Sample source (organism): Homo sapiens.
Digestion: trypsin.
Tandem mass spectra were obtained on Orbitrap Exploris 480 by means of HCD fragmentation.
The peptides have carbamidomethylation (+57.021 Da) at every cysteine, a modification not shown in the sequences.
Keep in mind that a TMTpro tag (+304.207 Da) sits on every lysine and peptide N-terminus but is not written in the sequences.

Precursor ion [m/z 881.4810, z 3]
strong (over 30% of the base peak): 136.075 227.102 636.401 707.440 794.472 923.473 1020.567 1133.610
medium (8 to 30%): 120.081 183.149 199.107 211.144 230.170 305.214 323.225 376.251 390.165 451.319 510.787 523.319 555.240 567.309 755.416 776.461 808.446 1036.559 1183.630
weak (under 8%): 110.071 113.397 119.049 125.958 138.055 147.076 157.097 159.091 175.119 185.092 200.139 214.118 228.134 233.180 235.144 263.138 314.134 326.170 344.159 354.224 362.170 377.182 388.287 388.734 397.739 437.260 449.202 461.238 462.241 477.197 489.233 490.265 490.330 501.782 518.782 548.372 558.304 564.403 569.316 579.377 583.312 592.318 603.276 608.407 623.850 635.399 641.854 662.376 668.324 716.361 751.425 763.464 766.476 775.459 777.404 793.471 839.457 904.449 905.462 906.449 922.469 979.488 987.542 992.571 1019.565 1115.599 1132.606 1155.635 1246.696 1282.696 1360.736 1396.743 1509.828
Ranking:
1. AFLASPEYVNLPIN[Deamidated]GN[Deamidated]GKQ, firm
Theoretical neutral mass: 2641.4249 Da | Precursor error: -1.4 ppm | Matched intensity: 80% | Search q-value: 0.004 | From protein: Glutathione S-transferase P (GSTP1, P09211) | Residues: 192-210 | Measured neutral mass: 2641.421 Da | Residues whose order the peaks leave open: P6-E7, N16-G17
Marked peaks: 147.08 = y1+, 579.38 = y2+, 751.43 = y4+, 808.45 = y5+, 923.47 = y6+, 462.24 = y6++, 1036.56 = y7+, 518.78 = y7++, 1133.61 = y8+, 567.31 = y8++, 1246.70 = y9+, 623.85 = y9++, 1360.74 = y10+, 376.25 = b1+, 523.32 = b2+, 636.40 = b3+, 707.44 = b4+, 794.47 = b5+, 1020.57 = b7+, 1183.63 = b8+, 1282.70 = b9+, 1396.74 = b10+, 1509.83 = b11+, 906.45 = y6-NH3+, 776.46 = b5-H2O+, 608.41 = a3+, 766.48 = a5+, 992.57 = a7+, 1155.64 = a8+, 157.10 = int SP-CO, 183.15 = int LP-CO, 185.09 = int SP, 199.11 = int PE-CO, 200.14 = int NL-CO, 211.14 = int LP, 214.12 = int VN, 227.10 = int PE, 228.13 = int NL, 235.14 = int YV-CO, 263.14 = int YV, 314.13 = int SPE, 326.17 = int PIN[Deamidated], 377.18 = int YVN, 390.17 = int PEY, 477.20 = int SPEY, 489.23 = int PEYV, 490.27 = int YVNL, 490.33 = int GK, 555.24 = int PIN[Deamidated]GN[Deamidated]G, 603.28 = int PEYVN, 662.38 = int GN[Deamidated]GK, 716.36 = int PEYVNL, 120.08 = Imm-F, 136.08 = Imm-Y, 305.21 = cleaved tag